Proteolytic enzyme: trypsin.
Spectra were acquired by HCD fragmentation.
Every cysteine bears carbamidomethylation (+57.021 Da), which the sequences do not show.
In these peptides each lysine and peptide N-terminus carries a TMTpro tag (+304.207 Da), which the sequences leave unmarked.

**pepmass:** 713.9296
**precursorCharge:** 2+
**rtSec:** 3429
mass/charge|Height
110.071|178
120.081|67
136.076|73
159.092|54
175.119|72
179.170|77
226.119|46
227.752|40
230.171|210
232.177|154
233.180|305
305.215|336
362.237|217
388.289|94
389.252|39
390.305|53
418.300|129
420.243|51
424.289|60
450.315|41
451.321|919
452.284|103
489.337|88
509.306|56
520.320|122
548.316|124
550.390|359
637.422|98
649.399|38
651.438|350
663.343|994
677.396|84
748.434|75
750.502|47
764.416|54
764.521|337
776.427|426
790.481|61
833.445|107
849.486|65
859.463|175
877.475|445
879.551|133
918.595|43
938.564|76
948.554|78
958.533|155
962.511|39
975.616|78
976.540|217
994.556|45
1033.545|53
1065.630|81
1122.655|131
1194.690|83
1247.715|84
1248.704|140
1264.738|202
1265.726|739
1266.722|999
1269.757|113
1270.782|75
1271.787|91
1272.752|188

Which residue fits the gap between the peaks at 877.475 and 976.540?
Taking the difference yields 99.065, in agreement with valine (V), residue mass 99.068.

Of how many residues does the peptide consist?
Residue count: 7.

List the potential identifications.
GWDLTVK
Estimated confidence: 0.99
Other candidates: none in contention

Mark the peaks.
663.343: b3
451.321: y1
877.475: b5
776.427: b4
550.390: y2
651.438: y3
764.521: y4
305.215: cleaved tag
362.237: b1
976.540: b6
859.463: b5-H2O
958.533: b6-H2O
879.551: y5
548.316: b2
520.320: a2
1065.630: y6
948.554: a6
748.434: a4
849.486: a5
159.092: imm(W)

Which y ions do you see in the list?
y1, y2, y3, y4, y5 and y6.